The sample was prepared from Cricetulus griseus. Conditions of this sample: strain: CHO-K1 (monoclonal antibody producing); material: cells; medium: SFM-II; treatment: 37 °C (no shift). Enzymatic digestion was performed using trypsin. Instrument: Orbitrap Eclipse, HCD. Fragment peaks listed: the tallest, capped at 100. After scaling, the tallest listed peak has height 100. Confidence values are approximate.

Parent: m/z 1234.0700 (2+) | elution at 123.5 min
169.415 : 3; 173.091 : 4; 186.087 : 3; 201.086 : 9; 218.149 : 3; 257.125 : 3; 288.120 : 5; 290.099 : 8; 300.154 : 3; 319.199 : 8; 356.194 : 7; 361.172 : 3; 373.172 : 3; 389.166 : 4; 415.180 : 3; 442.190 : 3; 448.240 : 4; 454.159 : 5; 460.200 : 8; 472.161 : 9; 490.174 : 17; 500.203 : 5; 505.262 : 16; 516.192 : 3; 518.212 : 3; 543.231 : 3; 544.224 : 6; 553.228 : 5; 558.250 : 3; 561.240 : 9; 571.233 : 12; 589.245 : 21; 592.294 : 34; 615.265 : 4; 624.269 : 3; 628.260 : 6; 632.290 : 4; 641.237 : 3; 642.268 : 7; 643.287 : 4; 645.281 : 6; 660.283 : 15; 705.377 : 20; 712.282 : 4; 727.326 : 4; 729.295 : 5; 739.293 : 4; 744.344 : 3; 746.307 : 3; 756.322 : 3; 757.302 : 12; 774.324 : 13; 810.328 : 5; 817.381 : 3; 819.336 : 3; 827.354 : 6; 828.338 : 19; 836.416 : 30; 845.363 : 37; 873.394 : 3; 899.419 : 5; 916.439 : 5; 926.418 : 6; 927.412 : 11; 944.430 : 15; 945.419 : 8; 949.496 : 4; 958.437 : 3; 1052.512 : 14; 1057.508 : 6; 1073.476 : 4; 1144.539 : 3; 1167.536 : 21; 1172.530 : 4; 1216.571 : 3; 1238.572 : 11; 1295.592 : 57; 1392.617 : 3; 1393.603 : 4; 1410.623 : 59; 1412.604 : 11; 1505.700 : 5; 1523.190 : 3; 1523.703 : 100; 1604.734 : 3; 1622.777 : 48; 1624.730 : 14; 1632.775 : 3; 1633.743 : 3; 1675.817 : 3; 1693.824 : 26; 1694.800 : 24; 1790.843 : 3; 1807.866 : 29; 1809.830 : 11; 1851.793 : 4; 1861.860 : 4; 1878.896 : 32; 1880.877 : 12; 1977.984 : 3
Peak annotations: 218.149 (y2 +AK); 319.199 (y3 +T); 448.240 (y4 +E); 505.262 (y5 +G); 592.294 (y6 +S); 705.377 (y7 +L); 836.416 (y8 +M); 949.496 (y9 +I); 1052.512 (y10 +C); 1167.536 (y11 +D); 1238.572 (y12 +A); 1295.592 (y13 +G); 1410.623 (y14 +D); 1523.703 (y15 +L); 1622.777 (y16 +V); 1693.824 (y17 +A); 1807.866 (y18 +N); 1878.896 (y19 +A); 1977.984 (y20 +V); 201.086 (b2 +AE); 288.120 (b3 +S); 490.174 (b5 +SD); 589.245 (b6 +V); 660.283 (b7 +A); 774.324 (b8 +N); 845.363 (b9 +A); 944.430 (b10 +V); 1057.508 (b11 +L); 1172.530 (b12 +D); 1392.617 (y14-H2O); 1393.603 (y14-NH3); 1505.700 (y15-H2O); 1675.817 (y17-H2O); 1790.843 (y18-NH3); 1861.860 (y19-NH3); 472.161 (b5-H2O); 571.233 (b6-H2O); 642.268 (b7-H2O); 756.322 (b8-H2O); 757.302 (b8-NH3); 827.354 (b9-H2O); 828.338 (b9-NH3); 926.418 (b10-H2O); 927.412 (b10-NH3); 173.091 (a2); 632.290 (a7); 916.439 (a10); 1144.539 (a12); 186.087 (AN internal); 257.125 (ANA internal); 290.099 (SSD internal); 356.194 (VANA internal); 373.172 (SDVA internal); 389.166 (SSDV internal)
Putative IDs:
  AESSDVANAVLDGADCIMLSGETAK, probability 99%
Modified residues: none | Elemental formula: C100H167N27O41S2 | Monoisotopic mass: 2466.1254 Da | Bond coverage: 21 of 24 | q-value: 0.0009